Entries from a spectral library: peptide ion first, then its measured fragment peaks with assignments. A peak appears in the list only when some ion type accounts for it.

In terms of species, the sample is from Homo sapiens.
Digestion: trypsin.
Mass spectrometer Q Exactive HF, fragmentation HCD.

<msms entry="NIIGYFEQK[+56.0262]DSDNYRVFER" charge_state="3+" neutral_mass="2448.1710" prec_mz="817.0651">
<peak_list>
<pt x="175.119" I="27" label="y1"/>
<pt x="200.140" I="95" label="a2"/>
<pt x="228.135" I="44" label="b2"/>
<pt x="341.220" I="9" label="b3"/>
<pt x="398.242" I="4" label="b4"/>
<pt x="492.258" I="4" label="y7^2+"/>
<pt x="550.298" I="4" label="y4"/>
<pt x="593.287" I="16" label="y9^2+"/>
<pt x="650.804" I="5" label="y10^2+"/>
<pt x="689.383" I="4" label="y5-17"/>
<pt x="742.861" I="8" label="y11^2+"/>
<pt x="798.371" I="6" label="y12-17^2+"/>
<pt x="806.892" I="13" label="y12^2+"/>
<pt x="862.410" I="4" label="y13-18^2+"/>
<pt x="871.413" I="19" label="y13^2+"/>
<pt x="944.950" I="31" label="y14^2+"/>
<pt x="983.513" I="16" label="y7"/>
<pt x="1026.479" I="20" label="y15^2+"/>
<pt x="1046.488" I="5" label="y16-17^2+"/>
<pt x="1054.990" I="100" label="y16^2+"/>
<pt x="1103.020" I="6" label="y17-17^2+"/>
<pt x="1111.537" I="85" label="y17^2+"/>
<pt x="1185.569" I="9" label="y9"/>
<pt x="1283.570" I="4" label="y10-17"/>
<pt x="1284.568" I="4" label="y10-17 iso1"/>
</peak_list>
</msms>
Confidence: 0.90

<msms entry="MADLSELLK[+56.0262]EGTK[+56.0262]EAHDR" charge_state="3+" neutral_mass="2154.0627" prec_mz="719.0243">
<peak_list>
<pt x="175.091" I="60" label="a2"/>
<pt x="175.119" I="52" label="y1"/>
<pt x="203.085" I="39" label="b2"/>
<pt x="290.146" I="17" label="y2"/>
<pt x="318.112" I="87" label="b3"/>
<pt x="330.166" I="21" label="LSE internal"/>
<pt x="498.241" I="32" label="y4"/>
<pt x="627.284" I="18" label="y5"/>
<pt x="641.824" I="30" label="y10^2+"/>
<pt x="698.366" I="25" label="y11^2+"/>
<pt x="754.917" I="26" label="y12^2+"/>
<pt x="811.403" I="21" label="y6"/>
<pt x="819.433" I="17" label="y13^2+"/>
<pt x="862.945" I="31" label="y14^2+"/>
<pt x="969.477" I="91" label="y8"/>
<pt x="977.003" I="24" label="y16^2+"/>
<pt x="1012.525" I="17" label="y17^2+"/>
<pt x="1080.513" I="18" label="y9-18"/>
<pt x="1098.520" I="100" label="y9"/>
<pt x="1282.644" I="60" label="y10"/>
<pt x="1395.729" I="27" label="y11"/>
</peak_list>
</msms>
Confidence: 0.90